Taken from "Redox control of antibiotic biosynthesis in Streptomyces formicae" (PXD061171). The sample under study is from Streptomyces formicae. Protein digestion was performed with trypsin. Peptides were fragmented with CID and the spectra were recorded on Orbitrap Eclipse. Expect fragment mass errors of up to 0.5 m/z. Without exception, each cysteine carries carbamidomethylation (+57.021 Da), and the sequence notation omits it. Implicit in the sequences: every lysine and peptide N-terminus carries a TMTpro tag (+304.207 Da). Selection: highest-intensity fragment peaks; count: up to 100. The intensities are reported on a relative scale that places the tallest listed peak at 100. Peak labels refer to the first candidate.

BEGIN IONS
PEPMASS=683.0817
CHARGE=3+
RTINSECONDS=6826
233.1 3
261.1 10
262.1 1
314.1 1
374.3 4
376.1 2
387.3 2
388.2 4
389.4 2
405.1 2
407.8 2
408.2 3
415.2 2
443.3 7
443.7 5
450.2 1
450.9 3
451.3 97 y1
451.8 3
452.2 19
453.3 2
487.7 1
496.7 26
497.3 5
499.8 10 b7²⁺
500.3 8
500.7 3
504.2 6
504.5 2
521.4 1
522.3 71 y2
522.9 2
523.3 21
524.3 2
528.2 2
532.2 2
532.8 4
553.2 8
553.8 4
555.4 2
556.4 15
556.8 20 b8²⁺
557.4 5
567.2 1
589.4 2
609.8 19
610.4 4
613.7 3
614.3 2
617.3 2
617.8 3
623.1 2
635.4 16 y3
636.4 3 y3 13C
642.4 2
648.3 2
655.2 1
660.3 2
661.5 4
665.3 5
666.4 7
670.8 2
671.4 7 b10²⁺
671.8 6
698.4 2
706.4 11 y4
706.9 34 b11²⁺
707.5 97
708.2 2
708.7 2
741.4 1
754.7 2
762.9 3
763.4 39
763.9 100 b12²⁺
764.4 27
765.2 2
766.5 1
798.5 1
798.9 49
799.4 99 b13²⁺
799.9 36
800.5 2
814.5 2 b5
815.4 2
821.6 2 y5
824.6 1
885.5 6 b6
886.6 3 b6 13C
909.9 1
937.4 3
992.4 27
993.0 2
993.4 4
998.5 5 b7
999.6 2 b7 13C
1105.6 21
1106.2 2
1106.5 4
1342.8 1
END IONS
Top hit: APDLLALLDDALAK (confidence 99%)
Mods: only the fixed ones; Formula: C81[13C]14H161N17[15N]4O27; Calculated monoisotopic mass: 2046.2222 Da; Error: +0.5 ppm; Bond coverage: 9 of 13; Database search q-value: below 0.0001; Taxon: Streptomyces formicae; Neutral mass: 2046.223 Da